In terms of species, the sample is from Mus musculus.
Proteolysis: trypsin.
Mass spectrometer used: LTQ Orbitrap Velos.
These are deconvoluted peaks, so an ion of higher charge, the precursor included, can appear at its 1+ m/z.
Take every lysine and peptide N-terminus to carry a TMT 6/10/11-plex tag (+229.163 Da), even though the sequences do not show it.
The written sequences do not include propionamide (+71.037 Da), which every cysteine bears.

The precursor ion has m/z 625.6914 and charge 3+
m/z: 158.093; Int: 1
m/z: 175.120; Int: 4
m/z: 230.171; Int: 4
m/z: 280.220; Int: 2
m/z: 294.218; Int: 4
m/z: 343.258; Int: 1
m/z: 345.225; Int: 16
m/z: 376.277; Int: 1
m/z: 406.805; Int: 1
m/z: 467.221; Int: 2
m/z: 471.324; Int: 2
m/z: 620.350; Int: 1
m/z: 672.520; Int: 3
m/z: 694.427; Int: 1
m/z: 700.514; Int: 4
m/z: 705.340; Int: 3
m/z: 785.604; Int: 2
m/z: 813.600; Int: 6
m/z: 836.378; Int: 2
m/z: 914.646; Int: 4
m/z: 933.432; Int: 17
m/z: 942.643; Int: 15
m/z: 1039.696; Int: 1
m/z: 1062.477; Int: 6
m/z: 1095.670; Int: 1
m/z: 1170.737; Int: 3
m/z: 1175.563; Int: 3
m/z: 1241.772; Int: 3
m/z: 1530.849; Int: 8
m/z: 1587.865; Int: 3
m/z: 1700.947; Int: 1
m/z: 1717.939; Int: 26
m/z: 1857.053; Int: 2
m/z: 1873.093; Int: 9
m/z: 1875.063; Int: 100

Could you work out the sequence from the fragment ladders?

Precursor: m/z 625.6914; charge: 3+; neutral mass: 1874.052 Da.

From a start of water plus a proton (19.018), the y ions read from the C-terminal end:
y1 175.120: +156.102 = R
y3 345.225: +170.105 = a gap (could be A + V, or G + L/I, in either order)
y(n) 705.340: +360.115 = a gap (could be C(+71.04) + W, in either order)
y(n) 836.378: +131.038 = M
y(n) 933.432: +97.054 = P
y(n) 1062.477: +129.045 = E
y(n) 1175.563: +113.086 = L/I
From the last y ion to the whole peptide (MH+): 699.50 = a gap (could be K(+229.16) + L/I, after taking off the terminal +229.16, in either order)

b series from the N-terminal end, starting value H+ (1.007):
b2 700.514: +699.507 = a gap (could be K(+229.16) + L/I, after taking off the terminal +229.16, in either order)
b3 813.600: +113.086 = L/I
b4 942.643: +129.043 = E
b5 1039.696: +97.053 = P
b6 1170.737: +131.041 = M
b7 1241.772: +71.035 = A
b9 1530.849: +289.077 = a gap (could be C(+71.04) + D, in either order)
b10 1587.865: +57.016 = G
b11 1700.947: +113.082 = L/I
Remaining mass between the last b ion and MH+ - H2O: 156.10 = R

Putting the steps together: [699.507 Da]LEPMA[289.077 Da]GLR. This is not a full sequence. L is written for L/I.

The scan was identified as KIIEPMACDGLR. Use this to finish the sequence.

- (tmt)-K(tmt)I: calculated 699.505, observed 699.507
- C(pam)D: calculated 289.073, observed 289.077
The whole peptide comes to 1874.052 Da, against 1874.052 measured.

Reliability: firm
Annotated peaks: y(1)-17 (158.093), y(1) (175.120), intact tag (230.171), b(1)^2 (294.218), y(3) (345.225), y(8)^2 (467.221), a(2) (672.520), b(2) (700.514), y(6) (705.340), a(3) (785.604), b(3) (813.600), y(7) (836.378), a(4) (914.646), y(8) (933.432), b(4) (942.643), b(5) (1039.696), y(9) (1062.477), b(6) (1170.737), y(10) (1175.563), b(7) (1241.772), b(9) (1530.849), b(10) (1587.865), b(11) (1700.947), precursor (1875.063)